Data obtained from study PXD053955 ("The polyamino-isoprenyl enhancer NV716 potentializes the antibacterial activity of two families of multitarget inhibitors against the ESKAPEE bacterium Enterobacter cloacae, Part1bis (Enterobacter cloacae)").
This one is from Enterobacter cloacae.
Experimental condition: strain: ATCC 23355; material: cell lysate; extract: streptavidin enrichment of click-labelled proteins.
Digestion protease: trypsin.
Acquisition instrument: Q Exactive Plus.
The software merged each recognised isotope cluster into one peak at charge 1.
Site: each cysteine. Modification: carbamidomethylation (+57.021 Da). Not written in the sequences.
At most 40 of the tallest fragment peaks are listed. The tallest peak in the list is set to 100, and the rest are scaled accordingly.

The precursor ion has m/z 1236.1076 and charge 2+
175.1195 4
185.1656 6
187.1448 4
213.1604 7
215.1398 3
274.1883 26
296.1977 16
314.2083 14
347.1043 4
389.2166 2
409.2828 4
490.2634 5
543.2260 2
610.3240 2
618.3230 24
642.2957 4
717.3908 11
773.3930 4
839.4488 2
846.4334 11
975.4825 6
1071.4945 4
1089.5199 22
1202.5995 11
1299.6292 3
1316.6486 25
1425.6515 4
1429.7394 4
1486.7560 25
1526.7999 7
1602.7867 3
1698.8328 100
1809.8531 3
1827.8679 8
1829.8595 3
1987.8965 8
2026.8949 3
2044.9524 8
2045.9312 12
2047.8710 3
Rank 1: VITIGCEPDGLNINEEVGATDVR, probability 99%
Chemical formula: C103H171N29O39S; Precursor error: -0.1 ppm; Cleavages seen: 18 of 22; Neutral mass: 2470.201 Da
Labelled peaks: 175.1195 y1, 185.1656 a2, 187.1448 int IT-CO, 213.1604 b2, 215.1398 int IT, 274.1883 y2, 296.1977 b3-H2O, 314.2083 b3, 347.1043 int GCE, 389.2166 y3, 409.2828 b4-H2O, 490.2634 y4, 610.3240 int PDGLNI, 618.3230 y6, 717.3908 y7, 773.3930 b7, 846.4334 y8, 975.4825 y9, 1089.5199 y10, 1202.5995 y11, 1299.6292 y12-NH3, 1316.6486 y12, 1429.7394 y13, 1486.7560 y14, 1698.8328 y16, 1809.8531 y17-H2O, 1827.8679 y17, 1987.8965 y18